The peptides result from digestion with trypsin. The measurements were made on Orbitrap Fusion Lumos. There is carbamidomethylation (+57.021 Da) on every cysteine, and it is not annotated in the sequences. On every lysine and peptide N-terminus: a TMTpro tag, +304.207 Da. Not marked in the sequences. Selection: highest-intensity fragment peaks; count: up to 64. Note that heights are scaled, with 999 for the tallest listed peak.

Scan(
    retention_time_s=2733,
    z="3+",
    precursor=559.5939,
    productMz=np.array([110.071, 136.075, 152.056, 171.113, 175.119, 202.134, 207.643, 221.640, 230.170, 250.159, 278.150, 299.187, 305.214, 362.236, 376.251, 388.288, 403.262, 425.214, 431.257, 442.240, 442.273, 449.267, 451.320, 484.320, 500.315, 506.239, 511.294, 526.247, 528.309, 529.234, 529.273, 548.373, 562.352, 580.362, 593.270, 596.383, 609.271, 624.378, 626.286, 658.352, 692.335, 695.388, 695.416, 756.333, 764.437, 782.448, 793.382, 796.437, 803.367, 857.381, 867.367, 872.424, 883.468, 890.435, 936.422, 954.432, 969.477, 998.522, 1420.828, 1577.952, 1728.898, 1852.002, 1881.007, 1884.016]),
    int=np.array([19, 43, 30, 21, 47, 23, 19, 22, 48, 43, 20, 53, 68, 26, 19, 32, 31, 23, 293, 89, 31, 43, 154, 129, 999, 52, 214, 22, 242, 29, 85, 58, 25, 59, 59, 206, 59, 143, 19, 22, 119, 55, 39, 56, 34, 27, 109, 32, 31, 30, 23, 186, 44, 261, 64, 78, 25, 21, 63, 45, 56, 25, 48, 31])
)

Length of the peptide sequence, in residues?
12 residues long.

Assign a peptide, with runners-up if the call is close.
GS[+79.9663]PPPTYSPSM[+15.9949]R (95%)

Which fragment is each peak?
136.075 Imm-Y, 175.119 y1, 305.214 intact tag, 362.236 b1, 431.257 b2-H3PO4, 442.240 y4-CH4SO, 506.239 y4, 526.247 y9^2, 528.309 b3-H3PO4, 529.234 b2, 529.273 y5-CH4SO, 593.270 y5, 626.286 b3, 692.335 y6-CH4SO, 756.333 y6, 793.382 y7-CH4SO, 857.381 y7, 890.435 y8-CH4SO, 936.422 y8-H2O, 954.432 y8

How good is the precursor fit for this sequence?
From the calculated m/z, 559.5940, an error of -0.2 ppm follows.

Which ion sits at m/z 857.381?
The identity of the m/z 857.381 peak is y7: the last 7 residues (TYSPSMR), charge 1+.

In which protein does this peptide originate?
Protein tweety homolog 2 (Ttyh2, Q3TH73), residues 503 to 514.

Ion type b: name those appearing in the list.
b1, b2 and b3.